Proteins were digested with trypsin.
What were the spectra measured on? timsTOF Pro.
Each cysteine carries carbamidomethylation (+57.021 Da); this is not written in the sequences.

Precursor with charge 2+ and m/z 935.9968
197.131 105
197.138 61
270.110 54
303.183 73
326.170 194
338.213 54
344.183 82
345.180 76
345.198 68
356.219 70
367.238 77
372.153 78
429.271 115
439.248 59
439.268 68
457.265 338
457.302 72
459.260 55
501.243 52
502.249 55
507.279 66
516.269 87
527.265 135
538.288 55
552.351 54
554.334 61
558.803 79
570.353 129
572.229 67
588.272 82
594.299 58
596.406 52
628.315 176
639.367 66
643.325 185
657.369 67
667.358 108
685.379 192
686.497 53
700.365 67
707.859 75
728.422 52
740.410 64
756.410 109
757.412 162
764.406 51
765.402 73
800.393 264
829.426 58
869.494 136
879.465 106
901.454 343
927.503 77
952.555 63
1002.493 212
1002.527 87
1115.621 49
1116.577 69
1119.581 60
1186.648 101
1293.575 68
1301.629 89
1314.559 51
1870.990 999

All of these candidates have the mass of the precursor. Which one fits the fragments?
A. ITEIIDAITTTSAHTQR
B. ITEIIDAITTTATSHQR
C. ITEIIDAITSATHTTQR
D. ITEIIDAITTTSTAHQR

Selected: B, ITEIIDAITTTATSHQR.

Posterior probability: 0.99
Annotated peaks: [(197.131, "b2-H2O"), (303.183, "y2"), (326.170, "b3-H2O"), (344.183, "b3"), (356.219, "int EII"), (429.271, "a4"), (439.248, "b4-H2O"), (457.265, "b4"), (527.265, "y4"), (570.353, "b5"), (628.315, "y5"), (667.358, "b6-H2O"), (685.379, "b6"), (707.859, "y13^2"), (728.422, "a7"), (756.410, "b7"), (764.406, "y14^2"), (800.393, "y7"), (869.494, "b8"), (879.465, "y16^2"), (901.454, "y8"), (1002.493, "y9"), (1301.629, "y12"), (1870.990, "precursor")]